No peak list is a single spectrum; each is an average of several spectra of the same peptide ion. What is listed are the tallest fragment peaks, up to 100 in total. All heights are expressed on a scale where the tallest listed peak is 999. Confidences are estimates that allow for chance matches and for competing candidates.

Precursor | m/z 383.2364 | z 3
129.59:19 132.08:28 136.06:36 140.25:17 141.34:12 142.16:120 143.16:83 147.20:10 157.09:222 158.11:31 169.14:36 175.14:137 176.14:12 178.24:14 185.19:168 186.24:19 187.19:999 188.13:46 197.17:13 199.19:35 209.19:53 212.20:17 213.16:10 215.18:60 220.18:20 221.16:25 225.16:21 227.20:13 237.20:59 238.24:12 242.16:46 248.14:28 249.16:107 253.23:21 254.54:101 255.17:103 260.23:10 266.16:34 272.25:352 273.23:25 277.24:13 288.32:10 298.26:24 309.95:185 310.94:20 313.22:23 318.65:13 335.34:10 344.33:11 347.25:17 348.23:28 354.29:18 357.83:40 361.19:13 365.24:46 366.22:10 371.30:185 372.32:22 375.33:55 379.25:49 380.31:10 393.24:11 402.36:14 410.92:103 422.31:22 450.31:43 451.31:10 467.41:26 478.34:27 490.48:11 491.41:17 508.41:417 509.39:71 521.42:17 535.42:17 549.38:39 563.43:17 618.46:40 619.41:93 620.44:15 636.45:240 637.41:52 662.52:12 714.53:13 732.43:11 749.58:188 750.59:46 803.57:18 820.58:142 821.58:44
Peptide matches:
1. TIIALQHVPR - almost certain
Mods: none; Calculated monoisotopic mass: 1146.6873 Da; Explained intensity: 62%; Cleavages seen: 8 of 9; Order not fixed by the main ion series: T1-I2
Annotation: 187.19 a2; 508.41 y4; 272.25 y2; 636.45 y5; 157.09 y1-H2O; 749.58 y6; 371.30 y3; 820.58 y7; 175.14 y1; 410.92 y7^2+; 255.17 y2-NH3; 619.41 y5-NH3; 509.39 y4 13C; 215.18 b2; 375.33 y6^2+; 637.41 y5 13C; 750.59 y6 13C; 821.58 y7 13C; 467.41 y8^2+; 372.32 y3 13C; 620.44 y5-NH3 13C

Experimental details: Sample from Zea mays. Fragmentation method: HCD. Fragment tolerance: 0.5 m/z.